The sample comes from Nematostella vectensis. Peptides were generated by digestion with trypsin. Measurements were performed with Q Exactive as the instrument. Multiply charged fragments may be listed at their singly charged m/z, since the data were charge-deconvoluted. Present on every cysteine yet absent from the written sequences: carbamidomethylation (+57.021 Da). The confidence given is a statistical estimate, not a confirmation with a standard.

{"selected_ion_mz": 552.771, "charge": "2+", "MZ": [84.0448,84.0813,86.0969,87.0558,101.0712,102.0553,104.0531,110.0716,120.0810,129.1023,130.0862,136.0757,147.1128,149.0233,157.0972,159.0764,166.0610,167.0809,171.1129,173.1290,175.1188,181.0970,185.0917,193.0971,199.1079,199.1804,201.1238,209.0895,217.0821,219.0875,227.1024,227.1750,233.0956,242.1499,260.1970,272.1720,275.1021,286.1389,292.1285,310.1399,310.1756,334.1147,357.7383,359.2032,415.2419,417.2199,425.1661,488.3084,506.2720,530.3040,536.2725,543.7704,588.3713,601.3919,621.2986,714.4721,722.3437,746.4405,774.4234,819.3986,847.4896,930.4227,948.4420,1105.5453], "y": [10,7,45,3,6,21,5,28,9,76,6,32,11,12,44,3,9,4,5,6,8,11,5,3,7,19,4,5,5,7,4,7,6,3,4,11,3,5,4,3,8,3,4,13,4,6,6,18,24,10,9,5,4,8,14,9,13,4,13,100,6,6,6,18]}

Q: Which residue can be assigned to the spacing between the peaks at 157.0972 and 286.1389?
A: Peak-to-peak difference 129.0417; matches glutamate (E), residue mass 129.0426.

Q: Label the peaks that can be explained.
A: y1 +R = 175.1188, y2 +P = 272.1720, y3 +S = 359.2032, y4 +F = 506.2720, y5 +D = 621.2986, y6 +T = 722.3437, y7 +P = 819.3986, y8 +E = 948.4420, b2 +GV = 157.0972, b3 +E = 286.1389, b9 = 930.4227, a2 = 129.1023, internal SP-H2O = 167.0809, internal PT-CO = 171.1129, internal PT-H2O = 181.0970, internal SP = 185.0917, internal PT = 199.1079, internal TD = 217.0821, internal EP = 227.1024, immonium E-H2O = 84.0448, immonium E = 102.0553, immonium F = 120.0810

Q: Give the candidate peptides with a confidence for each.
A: GVEPTDFSPR (prob. 99%)

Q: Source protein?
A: UPF0587 protein v1g245604 (v1g245604, A7SJ66), residues 104 to 113.